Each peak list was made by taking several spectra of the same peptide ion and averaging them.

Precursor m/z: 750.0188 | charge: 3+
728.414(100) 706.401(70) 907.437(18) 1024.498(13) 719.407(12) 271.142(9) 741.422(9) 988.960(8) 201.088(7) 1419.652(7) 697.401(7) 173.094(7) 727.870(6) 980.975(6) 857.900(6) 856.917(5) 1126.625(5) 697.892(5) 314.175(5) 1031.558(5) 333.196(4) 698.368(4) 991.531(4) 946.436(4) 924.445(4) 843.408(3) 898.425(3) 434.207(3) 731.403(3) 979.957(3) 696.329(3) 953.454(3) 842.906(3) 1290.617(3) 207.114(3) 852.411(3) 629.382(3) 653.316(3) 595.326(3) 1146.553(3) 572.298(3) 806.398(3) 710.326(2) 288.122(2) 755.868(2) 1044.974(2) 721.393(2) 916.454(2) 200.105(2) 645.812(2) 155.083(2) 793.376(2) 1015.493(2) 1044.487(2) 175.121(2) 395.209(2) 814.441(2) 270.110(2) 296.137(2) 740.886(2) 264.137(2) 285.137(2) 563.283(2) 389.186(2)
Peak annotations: 907.437 is b15++, 1024.498 is y16++, 988.960 is b16++, 201.088 is b2, 173.094 is a2, 980.975 is y15++, 856.917 is y13++, 698.368 is y10++, 898.425 is b15-H2O++, 979.957 is b16-H2O++, 572.298 is y4, 806.398 is y12++, 288.122 is b3, 755.868 is y11++, 1015.493 is y16-H2O++, 175.121 is y1, 814.441 is y6, 270.110 is b3-H2O
Interpretation: AESFTTTN(deam)RYFDNKHYPR - high, 98%
Mods: deamidation on N8 | Chemical formula: C100H142N28O32 | Cleavages seen: 11 of 17 | Protein match: Macrodomain Ori protein (maoP, P0ADN2) | Residues: 2-19 | Taxon: Escherichia coli

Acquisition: Species: Escherichia coli. Frag. method: HCD.